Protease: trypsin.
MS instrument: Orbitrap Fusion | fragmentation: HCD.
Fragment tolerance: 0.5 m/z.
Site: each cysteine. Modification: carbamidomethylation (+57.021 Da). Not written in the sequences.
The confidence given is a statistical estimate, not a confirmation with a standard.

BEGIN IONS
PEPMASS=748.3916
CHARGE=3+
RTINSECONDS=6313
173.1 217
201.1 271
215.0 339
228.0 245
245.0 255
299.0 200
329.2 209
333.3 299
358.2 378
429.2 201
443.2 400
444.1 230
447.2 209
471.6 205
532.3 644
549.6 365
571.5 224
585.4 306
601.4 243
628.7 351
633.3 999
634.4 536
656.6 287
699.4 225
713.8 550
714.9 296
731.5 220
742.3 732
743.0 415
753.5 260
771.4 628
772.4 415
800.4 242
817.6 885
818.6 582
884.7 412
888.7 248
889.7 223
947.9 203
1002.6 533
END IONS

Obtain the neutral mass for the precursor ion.
The expression (m/z − 1.00728) × 3 evaluates to 2242.153 Da.

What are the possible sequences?
LTEQEAVIEDLNAAITAQWK
ID confidence: near certain
Alternative assignments: n/a

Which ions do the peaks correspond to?
333.3  y2 +WK
532.3  y4 +AQ
633.3  y5 +T
817.6  y7 +AI
888.7  y8 +A
1002.6  y9 +N
215.0  b2 +LT
601.4  b5 +EQE
771.4  b7 +AV
884.7  b8 +I
713.8  b13++
443.2  y3-H2O
800.4  y7-NH3
753.5  b7-H2O
742.3  prec-H2O+++
634.4  y5 iso1
818.6  y7 iso1

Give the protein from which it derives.
Protein SlyX homolog (slyX, A0AAX3W9Y8), residues 18 to 37.

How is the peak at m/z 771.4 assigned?
The ion b7 gives the peak at m/z 771.4; it corresponds to the first 7 residues (LTEQEAV), charge 1+.